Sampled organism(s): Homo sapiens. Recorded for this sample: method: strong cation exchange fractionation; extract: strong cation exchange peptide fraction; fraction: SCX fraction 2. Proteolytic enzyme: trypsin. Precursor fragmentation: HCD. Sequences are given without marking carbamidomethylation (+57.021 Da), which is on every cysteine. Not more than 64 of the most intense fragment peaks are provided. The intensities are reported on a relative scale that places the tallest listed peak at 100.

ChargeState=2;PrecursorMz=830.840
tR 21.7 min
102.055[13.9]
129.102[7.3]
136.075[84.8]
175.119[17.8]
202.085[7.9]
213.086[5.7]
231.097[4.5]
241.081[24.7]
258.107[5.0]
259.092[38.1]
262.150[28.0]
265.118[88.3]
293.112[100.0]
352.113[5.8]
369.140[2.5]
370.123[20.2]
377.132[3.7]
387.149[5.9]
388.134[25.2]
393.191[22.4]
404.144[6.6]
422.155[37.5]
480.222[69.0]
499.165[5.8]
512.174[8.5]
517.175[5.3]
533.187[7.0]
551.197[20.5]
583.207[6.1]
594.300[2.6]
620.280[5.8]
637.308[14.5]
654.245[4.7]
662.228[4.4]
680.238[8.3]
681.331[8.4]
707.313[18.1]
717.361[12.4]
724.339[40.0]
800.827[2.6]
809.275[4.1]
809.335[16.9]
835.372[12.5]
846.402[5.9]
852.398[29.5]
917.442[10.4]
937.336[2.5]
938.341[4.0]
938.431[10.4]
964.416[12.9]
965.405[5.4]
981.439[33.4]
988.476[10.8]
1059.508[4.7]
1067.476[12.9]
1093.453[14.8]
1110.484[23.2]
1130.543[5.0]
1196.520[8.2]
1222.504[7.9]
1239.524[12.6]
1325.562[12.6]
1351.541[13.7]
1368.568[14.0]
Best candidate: YEEEEEQSR[+0.9840]SMSR
Match probability: 99%
Calculated monoisotopic mass: 1659.6682 Da
Intensity explained: 83%
Bonds covered: 11 of 12
From protein: FACT complex subunit SPT16 (SUPT16H, Q9Y5B9)
Protein positions: 1006-1018
Neutral mass: 1659.665 Da
Residues the ladder does not order: Y1-E2
Peak annotations:
| m/z | ion |
|---|---|
| 175.12 | y1 |
| 262.15 | y2 |
| 393.19 | y3 |
| 480.22 | y4 |
| 637.31 | y5 |
| 724.34 | y6 |
| 852.40 | y7 |
| 981.44 | y8 |
| 1110.48 | y9 |
| 1239.52 | y10 |
| 1368.57 | y11 |
| 293.11 | b2 |
| 422.16 | b3 |
| 551.20 | b4 |
| 680.24 | b5 |
| 809.28 | b6 |
| 937.34 | b7 |
| 620.28 | y5-NH3 |
| 707.31 | y6-NH3 |
| 835.37 | y7-NH3 |
| 964.42 | y8-NH3 |
| 1093.45 | y9-NH3 |
| 1222.50 | y10-NH3 |
| 1351.54 | y11-NH3 |
| 404.14 | b3-H2O |
| 533.19 | b4-H2O |
| 662.23 | b5-H2O |
| 265.12 | a2 |
| 231.10 | internal EE-CO |
| 241.08 | internal EE-H2O |
| 258.11 | internal EQ |
| 259.09 | internal EE |
| 369.14 | internal EEQ-H2O |
| 370.12 | internal EEE-H2O |
| 387.15 | internal EEQ |
| 388.13 | internal EEE |
| 517.18 | internal EEEE |
| 102.06 | imm E |
| 136.08 | imm Y |
Looks chimeric with: EGGGGGDAAAAEGGAGAAASR [z=2] - y9 717.36, y10 846.40, y11 917.44, y12 988.48